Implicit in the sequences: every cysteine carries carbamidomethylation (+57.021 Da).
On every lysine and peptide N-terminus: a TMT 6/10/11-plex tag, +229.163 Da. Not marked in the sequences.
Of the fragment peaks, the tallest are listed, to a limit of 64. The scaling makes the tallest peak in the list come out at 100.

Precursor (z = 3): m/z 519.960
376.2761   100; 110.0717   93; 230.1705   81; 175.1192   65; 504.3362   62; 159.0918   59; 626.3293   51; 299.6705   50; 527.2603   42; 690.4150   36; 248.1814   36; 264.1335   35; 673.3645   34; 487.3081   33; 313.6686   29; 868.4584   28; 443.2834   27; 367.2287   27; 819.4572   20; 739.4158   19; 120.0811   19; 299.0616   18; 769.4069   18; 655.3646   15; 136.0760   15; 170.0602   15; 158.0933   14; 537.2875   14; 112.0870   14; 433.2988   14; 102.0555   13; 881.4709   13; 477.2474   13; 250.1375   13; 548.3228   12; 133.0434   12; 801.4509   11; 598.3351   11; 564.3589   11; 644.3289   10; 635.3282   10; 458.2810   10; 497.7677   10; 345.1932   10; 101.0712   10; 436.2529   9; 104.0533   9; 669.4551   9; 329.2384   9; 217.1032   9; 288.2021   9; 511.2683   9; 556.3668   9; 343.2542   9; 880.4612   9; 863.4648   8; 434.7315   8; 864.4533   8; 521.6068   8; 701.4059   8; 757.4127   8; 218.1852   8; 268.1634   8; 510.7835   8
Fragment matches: 376.2761 y1 +K, 504.3362 y2 +Q, 690.4150 y3 +W, 819.4572 y4 +E, 367.2287 b1 +H, 527.2603 b2 +C, 264.1335 b2++, 626.3293 b3 +V, 313.6686 b3++, 739.4158 b4 +L, 868.4584 b5 +E, 434.7315 b5++, 487.3081 y2-NH3, 801.4509 y4-H2O, 598.3351 a3, 101.0712 Imm-Q, 102.0555 Imm-E, 110.0717 Imm-H, 133.0434 Imm-C(cam), 159.0918 Imm-W, 230.1705 tag ion
Putative IDs:
* HCVLEWQK: 0.99
Modified residues: only the fixed ones
Monoisotopic mass: 1556.8539 Da
Matched intensity: 55%
Bond coverage: 7 of 7
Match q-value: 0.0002
Measured neutral mass: 1556.858 Da
Residues the ladder does not order: none

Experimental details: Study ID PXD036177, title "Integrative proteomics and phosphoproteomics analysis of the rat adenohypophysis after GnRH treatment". In terms of species, the sample is from Rattus norvegicus. Sample conditions: material: adenohypophysis; multiplexed conditions: negative control and GnRH (gonadorelin) treated. Digestion was done with trypsin. Precursors were fragmented using HCD; instrument: Q Exactive HF.